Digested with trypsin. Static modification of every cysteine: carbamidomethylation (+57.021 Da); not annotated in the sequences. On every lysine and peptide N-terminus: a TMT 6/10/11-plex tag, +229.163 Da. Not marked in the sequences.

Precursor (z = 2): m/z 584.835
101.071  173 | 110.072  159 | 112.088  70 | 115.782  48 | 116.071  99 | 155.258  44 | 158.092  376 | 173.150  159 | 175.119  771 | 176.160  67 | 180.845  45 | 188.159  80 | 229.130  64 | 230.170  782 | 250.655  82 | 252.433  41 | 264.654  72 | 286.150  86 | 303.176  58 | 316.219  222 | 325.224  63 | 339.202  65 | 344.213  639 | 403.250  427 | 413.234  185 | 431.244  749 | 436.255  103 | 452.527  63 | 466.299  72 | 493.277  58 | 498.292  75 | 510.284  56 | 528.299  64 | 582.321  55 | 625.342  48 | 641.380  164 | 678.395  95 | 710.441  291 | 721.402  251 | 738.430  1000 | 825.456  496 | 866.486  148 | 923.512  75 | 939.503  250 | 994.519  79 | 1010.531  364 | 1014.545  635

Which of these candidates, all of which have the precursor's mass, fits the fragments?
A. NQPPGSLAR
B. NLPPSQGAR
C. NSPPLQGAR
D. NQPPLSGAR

C
Matched fragment ions of the b and y series: 5 for A, 9 for B, 12 for C and 7 for D.

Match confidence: confident
Peak annotations: 101.071 is imm Q | 112.088 is imm R-NH3 | 158.092 is y1-NH3 | 175.119 is y1 | 229.130 is y2-NH3 | 230.170 is tag ion | 286.150 is y3-NH3 | 303.176 is y3 | 316.219 is a1 | 339.202 is PLQ internal | 344.213 is b1 | 403.250 is a2 | 413.234 is y8²⁺ | 431.244 is b2 | 436.255 is PPLQ internal | 493.277 is PPLQG internal | 510.284 is b3-H2O | 528.299 is b3 | 625.342 is b4 | 641.380 is y6 | 710.441 is a5 | 721.402 is b5-NH3 | 738.430 is b5 | 825.456 is y8 | 866.486 is b6 | 923.512 is b7